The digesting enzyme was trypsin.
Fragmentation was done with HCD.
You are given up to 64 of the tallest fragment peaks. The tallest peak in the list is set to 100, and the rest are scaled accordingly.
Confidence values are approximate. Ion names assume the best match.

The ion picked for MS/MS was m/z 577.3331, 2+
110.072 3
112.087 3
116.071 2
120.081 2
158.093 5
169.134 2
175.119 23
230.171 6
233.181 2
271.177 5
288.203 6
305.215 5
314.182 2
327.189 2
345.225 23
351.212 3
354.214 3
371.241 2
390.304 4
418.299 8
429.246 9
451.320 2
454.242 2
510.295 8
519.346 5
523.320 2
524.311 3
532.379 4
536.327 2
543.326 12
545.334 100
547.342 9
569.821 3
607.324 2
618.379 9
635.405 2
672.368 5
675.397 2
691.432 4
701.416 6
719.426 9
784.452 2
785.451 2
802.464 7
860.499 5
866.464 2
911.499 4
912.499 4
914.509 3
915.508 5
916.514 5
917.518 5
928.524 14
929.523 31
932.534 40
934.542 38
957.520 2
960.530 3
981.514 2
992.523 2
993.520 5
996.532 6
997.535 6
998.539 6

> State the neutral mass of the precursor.
1152.652 Da, found by subtracting 1.00728 from the m/z and multiplying the difference by 2.

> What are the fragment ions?
545.334: p-CH4SO++ | 175.119: y1 | 543.326: y5-CH4SO | 547.342: b2 | 719.426: b4 | 618.379: b3 | 418.299: b1 | 802.464: b5-CH4SO | 288.203: y2 | 701.416: b4-H2O | 271.177: y2-NH3 | 519.346: a2 | 158.093: y1-NH3 | 305.215: cleaved tag | 672.368: y6-CH4SO | 390.304: a1 | 691.432: a4 | 112.087: imm R-NH3 | 866.464: b5 | 607.324: y5 | 371.241: y3-CH4SO

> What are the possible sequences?
* (+304.21)-LEATM(+15.99)LR (99%)